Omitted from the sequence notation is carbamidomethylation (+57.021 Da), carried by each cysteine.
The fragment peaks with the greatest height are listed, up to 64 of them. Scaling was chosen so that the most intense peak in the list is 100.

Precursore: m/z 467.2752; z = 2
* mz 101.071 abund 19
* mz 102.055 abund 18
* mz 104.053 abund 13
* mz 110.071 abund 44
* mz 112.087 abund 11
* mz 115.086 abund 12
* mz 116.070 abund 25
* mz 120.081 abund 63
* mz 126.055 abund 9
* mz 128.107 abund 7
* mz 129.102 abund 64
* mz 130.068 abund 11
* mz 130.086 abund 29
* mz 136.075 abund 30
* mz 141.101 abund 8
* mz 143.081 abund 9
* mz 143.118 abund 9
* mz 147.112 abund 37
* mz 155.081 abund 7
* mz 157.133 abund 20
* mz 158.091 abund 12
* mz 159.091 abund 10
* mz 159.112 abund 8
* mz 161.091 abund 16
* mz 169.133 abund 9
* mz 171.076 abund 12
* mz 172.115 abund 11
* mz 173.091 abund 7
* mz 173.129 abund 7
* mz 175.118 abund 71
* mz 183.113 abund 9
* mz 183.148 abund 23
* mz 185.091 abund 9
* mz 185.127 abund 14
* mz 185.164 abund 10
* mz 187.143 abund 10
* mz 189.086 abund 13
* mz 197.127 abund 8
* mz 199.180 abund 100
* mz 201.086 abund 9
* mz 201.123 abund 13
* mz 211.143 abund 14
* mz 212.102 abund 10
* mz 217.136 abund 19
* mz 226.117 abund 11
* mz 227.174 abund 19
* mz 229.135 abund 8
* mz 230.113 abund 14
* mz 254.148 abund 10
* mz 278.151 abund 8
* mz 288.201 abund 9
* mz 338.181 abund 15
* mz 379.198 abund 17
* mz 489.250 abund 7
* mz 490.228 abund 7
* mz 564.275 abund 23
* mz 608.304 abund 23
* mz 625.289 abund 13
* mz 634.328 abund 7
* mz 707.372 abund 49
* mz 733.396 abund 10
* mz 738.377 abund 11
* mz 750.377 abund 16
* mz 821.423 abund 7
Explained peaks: {"y1": 147.112, "y6": 707.372, "b2": 227.174, "y1-H2O": 129.102, "y1-NH3": 130.086, "a2": 199.180, "internal-LDFN": 490.228, "imm(F)": 120.081}
Matches: {"ILALDFNK": 0.75}

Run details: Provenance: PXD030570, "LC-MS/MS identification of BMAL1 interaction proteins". The sample was prepared from Homo sapiens. The digest was prepared with trypsin. Mass spectrometer: Q Exactive. Fragmentation method: HCD.